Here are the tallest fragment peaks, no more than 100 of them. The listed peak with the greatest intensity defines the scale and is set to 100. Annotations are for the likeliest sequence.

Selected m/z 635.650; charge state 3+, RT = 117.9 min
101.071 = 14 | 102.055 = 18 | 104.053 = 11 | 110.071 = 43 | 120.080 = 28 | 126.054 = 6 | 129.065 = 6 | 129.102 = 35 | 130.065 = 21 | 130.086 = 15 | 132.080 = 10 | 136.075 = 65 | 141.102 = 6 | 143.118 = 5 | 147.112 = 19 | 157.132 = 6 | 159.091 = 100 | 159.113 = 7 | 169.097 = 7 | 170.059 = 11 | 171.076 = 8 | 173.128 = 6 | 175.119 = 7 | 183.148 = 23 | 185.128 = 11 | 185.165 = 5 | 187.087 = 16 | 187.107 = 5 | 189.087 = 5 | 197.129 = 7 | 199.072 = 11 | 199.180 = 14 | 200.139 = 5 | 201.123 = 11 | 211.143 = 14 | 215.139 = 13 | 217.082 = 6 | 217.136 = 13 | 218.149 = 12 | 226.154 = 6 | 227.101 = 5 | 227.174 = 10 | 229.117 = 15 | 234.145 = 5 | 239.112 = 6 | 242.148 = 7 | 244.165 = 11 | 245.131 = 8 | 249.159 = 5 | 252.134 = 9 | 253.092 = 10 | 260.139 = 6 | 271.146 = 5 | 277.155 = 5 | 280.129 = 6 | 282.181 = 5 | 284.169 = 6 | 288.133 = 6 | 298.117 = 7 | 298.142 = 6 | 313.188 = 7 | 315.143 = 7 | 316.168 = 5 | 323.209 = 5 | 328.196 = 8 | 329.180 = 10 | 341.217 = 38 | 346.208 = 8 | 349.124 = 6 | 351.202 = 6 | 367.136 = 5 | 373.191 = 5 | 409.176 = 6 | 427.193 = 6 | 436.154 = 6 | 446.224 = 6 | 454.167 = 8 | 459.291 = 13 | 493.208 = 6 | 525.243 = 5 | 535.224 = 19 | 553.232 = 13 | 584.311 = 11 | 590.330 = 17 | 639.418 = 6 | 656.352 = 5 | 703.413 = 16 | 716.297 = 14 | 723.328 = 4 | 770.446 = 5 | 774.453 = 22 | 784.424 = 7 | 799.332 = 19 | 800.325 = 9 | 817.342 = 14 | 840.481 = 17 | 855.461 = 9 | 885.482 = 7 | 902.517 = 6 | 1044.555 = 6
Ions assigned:
Q immonium 101.071
M immonium 104.053
H immonium 110.071
y1-H2O 129.102
y1-NH3 130.086
Y immonium 136.075
y1 147.112
int. AL-CO 157.132
W immonium 159.091
int. SV-CO 159.113
int. SV-H2O 169.097
int. AL 185.128
int. SV 187.107
y2-H2O 200.139
y2-NH3 201.123
int. LM-CO 217.136
y2 218.149
int. LQ 242.148
int. LM 245.131
b2 253.092
int. TW-CO 260.139
int. TW 288.133
int. QAL 313.188
int. WQ 315.143
int. ALM 316.168
y3-H2O 328.196
y3-NH3 329.180
y3 346.208
b3-H2O 349.124
b3 367.136
int. MLQ 373.191
b7(2+) 409.176
b4-H2O 436.154
b4 454.167
y4 459.291
b8-H2O(2+) 493.208
a5 525.243
b5-H2O 535.224
b5 553.232
y5 590.330
y6 703.413
b6 716.297
y7 774.453
b7-H2O 799.332
b7-NH3 800.325
b7 817.342
y8-NH3 885.482
y8 902.517
Sequence: HDNSVYTWQALMLQAK
P(correct): 99%
Mods: none | Molecular formula: C85H129N23O25S | Bond coverage: 14 of 15 | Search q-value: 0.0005 | Residues the ladder does not order: H1-D2

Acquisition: The sample was digested using trypsin. The fragmentation method was HCD, and the measurements were made on Q Exactive.